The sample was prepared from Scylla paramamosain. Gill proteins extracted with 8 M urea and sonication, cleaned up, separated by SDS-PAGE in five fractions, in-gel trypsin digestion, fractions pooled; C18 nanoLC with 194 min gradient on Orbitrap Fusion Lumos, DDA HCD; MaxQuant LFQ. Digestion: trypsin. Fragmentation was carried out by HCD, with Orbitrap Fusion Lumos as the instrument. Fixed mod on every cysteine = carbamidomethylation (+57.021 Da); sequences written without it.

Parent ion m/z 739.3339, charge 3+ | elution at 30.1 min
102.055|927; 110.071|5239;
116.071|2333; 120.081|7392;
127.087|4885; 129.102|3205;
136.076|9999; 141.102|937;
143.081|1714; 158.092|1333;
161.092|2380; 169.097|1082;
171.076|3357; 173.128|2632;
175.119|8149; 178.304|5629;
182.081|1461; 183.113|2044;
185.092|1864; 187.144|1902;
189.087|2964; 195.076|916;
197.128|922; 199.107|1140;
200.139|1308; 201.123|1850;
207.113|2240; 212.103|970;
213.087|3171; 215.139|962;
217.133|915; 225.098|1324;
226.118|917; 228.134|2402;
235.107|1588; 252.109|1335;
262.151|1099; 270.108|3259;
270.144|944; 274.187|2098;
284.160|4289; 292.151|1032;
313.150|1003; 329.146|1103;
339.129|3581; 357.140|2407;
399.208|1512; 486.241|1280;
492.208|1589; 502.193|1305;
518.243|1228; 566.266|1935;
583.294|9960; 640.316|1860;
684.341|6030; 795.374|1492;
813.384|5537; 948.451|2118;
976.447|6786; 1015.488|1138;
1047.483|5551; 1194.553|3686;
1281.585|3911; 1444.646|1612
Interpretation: STLNPDGSYSFAYETPSHSR (99%)
PTMs: none
Molecular formula: C96H138N26O35
Error: -0.9 ppm
Bonds covered: 13 of 19
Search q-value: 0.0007
Order taken from the database: S1-T2, L3-S8
Labelled peaks: immonium E (102.06), immonium H (110.07), immonium F (120.08), immonium Y (136.08), y1-NH3 (158.09), a2 (161.09), b2-H2O (171.08), y1 (175.12), internal PS (185.09), internal TL-CO (187.14), b2 (189.09), internal TL-H2O (197.13), internal TP (199.11), internal LN-CO (200.14), internal SF-CO (207.11), internal NP (212.10), internal PD (213.09), internal TL (215.14), internal SH (225.10), internal LN (228.13), internal SF (235.11), y2 (262.15), internal PDG (270.11), b3-H2O (284.16), y5++ (292.15), internal PDGS (357.14), y3 (399.21), y4 (486.24), y5-NH3 (566.27), y5 (583.29), y6 (684.34), y7-H2O (795.37), y7 (813.38), y8 (976.45), y9 (1047.48), y10 (1194.55), y11 (1281.59), y12 (1444.65)